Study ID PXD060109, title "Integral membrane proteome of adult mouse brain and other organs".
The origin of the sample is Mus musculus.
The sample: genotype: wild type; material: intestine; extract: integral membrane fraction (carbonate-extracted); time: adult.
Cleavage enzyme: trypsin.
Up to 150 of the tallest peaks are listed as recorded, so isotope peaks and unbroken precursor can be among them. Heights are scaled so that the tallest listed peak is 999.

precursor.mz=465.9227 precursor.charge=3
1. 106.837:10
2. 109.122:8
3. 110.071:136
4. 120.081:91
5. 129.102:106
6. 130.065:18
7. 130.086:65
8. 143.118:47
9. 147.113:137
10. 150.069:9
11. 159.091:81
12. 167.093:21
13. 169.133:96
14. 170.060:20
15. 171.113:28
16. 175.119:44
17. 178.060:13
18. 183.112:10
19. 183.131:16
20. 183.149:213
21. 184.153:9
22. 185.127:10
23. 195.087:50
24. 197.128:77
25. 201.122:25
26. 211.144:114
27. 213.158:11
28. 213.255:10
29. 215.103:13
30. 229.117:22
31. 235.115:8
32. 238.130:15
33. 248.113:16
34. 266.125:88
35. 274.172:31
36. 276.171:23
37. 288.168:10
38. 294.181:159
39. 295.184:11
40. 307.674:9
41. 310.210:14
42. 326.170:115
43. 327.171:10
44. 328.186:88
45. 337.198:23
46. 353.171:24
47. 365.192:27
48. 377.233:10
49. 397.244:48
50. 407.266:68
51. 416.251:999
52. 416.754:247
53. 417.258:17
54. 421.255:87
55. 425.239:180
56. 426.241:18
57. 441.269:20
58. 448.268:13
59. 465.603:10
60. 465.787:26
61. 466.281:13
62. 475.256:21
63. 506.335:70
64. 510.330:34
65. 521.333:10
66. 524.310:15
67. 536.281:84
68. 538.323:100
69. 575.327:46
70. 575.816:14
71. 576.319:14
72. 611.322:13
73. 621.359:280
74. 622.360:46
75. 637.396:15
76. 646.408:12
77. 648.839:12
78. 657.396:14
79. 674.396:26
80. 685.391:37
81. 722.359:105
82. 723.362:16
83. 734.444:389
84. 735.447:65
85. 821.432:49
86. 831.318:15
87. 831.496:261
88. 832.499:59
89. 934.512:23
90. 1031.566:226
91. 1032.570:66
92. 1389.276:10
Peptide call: VAGHPLVWDFVR 99%
Elemental formula: C67H98N18O15
Theoretical neutral mass: 1394.7459 Da
Precursor error: +0.3 ppm
Bonds covered: 9 of 11
From protein: Aminopeptidase N (Anpep, P97449)
Measured neutral mass: 1394.746 Da
What each peak is: 175.12 (y1), 421.26 (y3), 536.28 (y4), 722.36 (y5), 821.43 (y6), 934.51 (y7), 1031.57 (y8), 648.84 (y11^2), 171.11 (b2), 365.19 (b4), 575.33 (b6), 288.17 (b6^2), 674.40 (b7), 611.32 (b11^2), 353.17 (y5-NH3^2), 575.82 (y9-H2O^2), 143.12 (a2), 337.20 (a4), 266.13 (internal AGH), 310.21 (internal PLV), 110.07 (imm H), 120.08 (imm F), 159.09 (imm W), 576.32 (y9-H2O^2 isotope), 723.36 (y5 isotope), 1032.57 (y8 isotope)